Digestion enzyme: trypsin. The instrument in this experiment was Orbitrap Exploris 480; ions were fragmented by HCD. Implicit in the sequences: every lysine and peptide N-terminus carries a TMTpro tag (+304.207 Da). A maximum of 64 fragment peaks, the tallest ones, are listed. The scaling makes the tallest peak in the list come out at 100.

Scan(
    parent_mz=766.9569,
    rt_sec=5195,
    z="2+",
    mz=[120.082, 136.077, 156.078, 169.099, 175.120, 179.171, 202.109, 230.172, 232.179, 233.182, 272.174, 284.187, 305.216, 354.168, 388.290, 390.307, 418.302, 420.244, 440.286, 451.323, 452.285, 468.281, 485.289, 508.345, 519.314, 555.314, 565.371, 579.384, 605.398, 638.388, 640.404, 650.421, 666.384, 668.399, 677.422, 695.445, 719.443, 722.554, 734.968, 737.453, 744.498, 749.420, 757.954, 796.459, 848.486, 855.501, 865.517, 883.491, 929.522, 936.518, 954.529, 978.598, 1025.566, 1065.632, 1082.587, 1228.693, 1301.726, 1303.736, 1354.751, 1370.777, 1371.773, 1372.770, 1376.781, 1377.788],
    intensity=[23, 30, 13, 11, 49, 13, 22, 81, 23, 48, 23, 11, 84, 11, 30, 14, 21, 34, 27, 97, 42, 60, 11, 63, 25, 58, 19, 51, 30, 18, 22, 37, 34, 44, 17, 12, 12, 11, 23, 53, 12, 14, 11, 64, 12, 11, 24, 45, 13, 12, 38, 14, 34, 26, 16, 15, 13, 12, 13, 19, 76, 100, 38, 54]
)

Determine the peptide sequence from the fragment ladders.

The neutral mass of the precursor (m/z 766.9569, 2+) is 1531.899 Da.

y series, read from the C-terminus, starting from water plus a proton (19.018):
y1 451.323: +432.305 = K(+304.21)
y2 508.345: +57.022 = G
y3 579.384: +71.039 = A
y4 650.421: +71.037 = A
y5 737.453: +87.032 = S
y6 865.517: +128.064 = Q
y7 978.598: +113.081 = L/I
y8 1065.632: +87.034 = S
What remains between the final y ion and the whole peptide (MH+)? 467.27 = Y with the terminal +304.21

With a proton (1.007) as the starting point, the b ladder from the N-terminus reads:
b1 468.281: +467.274 = Y with the terminal +304.21
b2 555.314: +87.033 = S
b3 668.399: +113.085 = L/I
b4 796.459: +128.060 = Q
b5 883.491: +87.032 = S
b6 954.529: +71.038 = A
b7 1025.566: +71.037 = A
b8 1082.587: +57.021 = G
Gap from the last b ion to MH+ - H2O: 432.31 = K(+304.21)

With a calculated mass of 1531.886 Da, YSLQSAAGK is the matched peptide. The ladders do not distinguish L from I.

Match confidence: 0.99
Marked peaks:
451.323: y1
305.216: whole tag
796.459: b4
508.345: y2
468.281: b1
555.314: b2
737.453: y5
579.384: y3
883.491: b5
668.399: b3
954.529: b6
650.421: y4
1025.566: b7
136.077: Imm-Y
440.286: a1
1065.632: y8
865.517: y6
640.404: a3
1082.587: b8
978.598: y7
719.443: y5-H2O
936.518: b6-H2O
848.486: y6-NH3
855.501: a5
757.954: precursor-H2O²⁺